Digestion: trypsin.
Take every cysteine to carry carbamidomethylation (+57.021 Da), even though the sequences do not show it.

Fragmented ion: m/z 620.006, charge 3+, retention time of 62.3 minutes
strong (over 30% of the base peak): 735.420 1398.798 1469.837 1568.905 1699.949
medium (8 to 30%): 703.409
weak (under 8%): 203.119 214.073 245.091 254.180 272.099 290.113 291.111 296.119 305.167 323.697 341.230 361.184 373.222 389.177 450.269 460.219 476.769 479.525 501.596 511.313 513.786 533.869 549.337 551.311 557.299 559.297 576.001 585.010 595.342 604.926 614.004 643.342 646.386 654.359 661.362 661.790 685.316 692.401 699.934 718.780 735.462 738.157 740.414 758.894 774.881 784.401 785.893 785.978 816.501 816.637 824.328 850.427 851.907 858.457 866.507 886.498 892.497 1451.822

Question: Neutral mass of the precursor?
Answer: 1856.996 Da, obtained as 3 × (m/z − 1.00728).

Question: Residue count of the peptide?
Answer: Its length is 17 residues.

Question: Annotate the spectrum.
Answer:
450.269  y4+
549.337  y5+ +V
646.386  y6+ +P
323.697  y6++
703.409  y7+ +G
816.501  y8+ +L
1398.798  y13+
1469.837  y14+ +A
735.420  y14++
1568.905  y15+ +V
290.113  b2+ +(carb)-VM(ox)
389.177  b3+ +V
460.219  b4+ +A
886.498  y9-NH3+
1451.822  y14-H2O+
272.099  b2-H2O+
361.184  a3+
614.004  parent-H2O+++
551.311  int PSLGPV

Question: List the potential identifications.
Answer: (carb)-VM(ox)VALREPSLGPVFGVK
Estimated confidence: high, 85%

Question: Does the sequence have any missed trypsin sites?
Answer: 1, namely after R6.

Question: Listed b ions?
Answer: b2, b3 and b4.

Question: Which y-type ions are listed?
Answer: y4, y5, y6, y7, y8, y13, y14 and y15.

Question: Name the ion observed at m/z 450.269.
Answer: What appears at m/z 450.269 is y4+, namely the last 4 residues (FGVK), charge 1+.